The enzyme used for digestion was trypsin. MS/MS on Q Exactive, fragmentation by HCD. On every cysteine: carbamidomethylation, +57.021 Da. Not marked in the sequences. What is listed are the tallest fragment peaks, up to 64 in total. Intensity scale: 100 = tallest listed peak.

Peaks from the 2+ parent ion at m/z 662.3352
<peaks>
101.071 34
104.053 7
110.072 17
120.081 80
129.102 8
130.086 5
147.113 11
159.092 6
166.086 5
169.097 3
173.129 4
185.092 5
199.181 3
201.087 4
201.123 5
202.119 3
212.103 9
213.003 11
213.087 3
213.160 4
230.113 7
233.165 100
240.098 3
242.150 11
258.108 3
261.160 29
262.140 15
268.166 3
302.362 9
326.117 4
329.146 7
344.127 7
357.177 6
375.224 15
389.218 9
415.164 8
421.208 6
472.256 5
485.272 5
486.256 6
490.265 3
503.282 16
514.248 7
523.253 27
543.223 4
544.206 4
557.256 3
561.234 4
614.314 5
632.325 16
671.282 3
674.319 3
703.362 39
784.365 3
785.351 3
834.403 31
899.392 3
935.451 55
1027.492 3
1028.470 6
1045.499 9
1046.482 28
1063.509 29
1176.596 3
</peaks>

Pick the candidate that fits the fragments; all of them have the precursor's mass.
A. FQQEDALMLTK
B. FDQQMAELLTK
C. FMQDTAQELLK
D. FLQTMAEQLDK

D
How many b and y ions match? 2 for A, 2 for B, 2 for C and 13 for D.

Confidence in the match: 0.99
Assigned peaks: 101.071: Q immonium, 104.053: M immonium, 120.081: F immonium, 129.102: y(1)-H2O, 130.086: y(1)-NH3, 147.113: y(1), 201.087: AE internal, 202.119: QT-CO internal, 212.103: QT-H2O internal, 230.113: QT internal, 233.165: a(2), 240.098: EQ-H2O internal, 242.150: LQ internal, 258.108: EQ internal, 261.160: b(2), 262.140: y(2), 329.146: AEQ internal, 357.177: QLD internal, 375.224: y(3), 389.218: b(3), 472.256: b(4)-H2O, 485.272: y(4)-H2O, 486.256: y(4)-NH3, 490.265: b(4), 503.282: y(4), 523.253: y(9)-H2O++, 614.314: y(5)-H2O, 632.325: y(5), 703.362: y(6), 834.403: y(7), 935.451: y(8), 1045.499: b(9)-NH3, 1046.482: y(9)-NH3, 1063.509: y(9), 1176.596: y(10)